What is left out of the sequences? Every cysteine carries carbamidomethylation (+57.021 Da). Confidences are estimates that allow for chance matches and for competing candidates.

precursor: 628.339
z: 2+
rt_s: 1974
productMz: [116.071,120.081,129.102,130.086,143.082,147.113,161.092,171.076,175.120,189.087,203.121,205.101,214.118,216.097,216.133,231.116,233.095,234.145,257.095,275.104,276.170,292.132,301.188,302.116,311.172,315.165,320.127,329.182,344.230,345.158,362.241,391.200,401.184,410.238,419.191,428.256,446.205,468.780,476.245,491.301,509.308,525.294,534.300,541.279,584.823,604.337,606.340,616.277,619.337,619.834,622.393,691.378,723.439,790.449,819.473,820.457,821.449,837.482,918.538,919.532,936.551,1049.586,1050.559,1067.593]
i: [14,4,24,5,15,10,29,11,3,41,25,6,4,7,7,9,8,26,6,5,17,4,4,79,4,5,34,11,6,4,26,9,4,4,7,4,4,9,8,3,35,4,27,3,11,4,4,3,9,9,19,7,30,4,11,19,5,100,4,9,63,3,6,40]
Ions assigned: 837.482 y7, 302.116 b3-H2O, 936.551 y8, 189.087 b2, 1067.593 y9, 509.308 y4, 320.127 b3, 723.439 y6, 161.092 a2, 534.300 y9 2+, 234.145 y2, 362.241 y3, 203.121 internal MV-CO, 129.102 y1-H2O, 622.393 y5, 820.457 y7-NH3, 276.170 internal FK, 819.473 y7-H2O, 329.182 internal NTL, 171.076 b2-H2O, 584.823 y10 2+, 147.113 y1, 919.532 y8-NH3, 468.780 y8 2+, 619.834 prec-H2O 2+ M+1, 231.116 internal MV, 391.200 a4, 619.337 prec-H2O 2+, 233.095 internal TM, 419.191 b4, 216.133 y2-H2O, 216.097 internal NT, 205.101 internal TM-CO, 344.230 y3-H2O, 1050.559 y9-NH3, 130.086 y1-NH3, 315.165 internal VNT, 345.158 internal MVN, 918.538 y8-H2O, 311.172 internal NTL-H2O, 446.205 internal TMVN, 525.294 y9-H2O 2+, 120.081 F immonium, 410.238 y7-H2O 2+, 214.118 internal VN, 401.184 b4-H2O, 292.132 a3, 491.301 y4-H2O, 1049.586 y9-H2O, 616.277 b6-H2O
Candidate sequences: {"STMVNTLFKSK": "very high"}
PTMs: none
Monoisotopic mass: 1254.6642 Da
Neutral mass: 1254.663 Da
Stretches of unproven order: none

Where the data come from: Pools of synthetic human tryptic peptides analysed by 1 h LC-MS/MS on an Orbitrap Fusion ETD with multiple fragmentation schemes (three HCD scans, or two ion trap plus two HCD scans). Conditions of this sample: run type: standard. Spectra were acquired by HCD fragmentation. Origin: chemical peptide synthesis.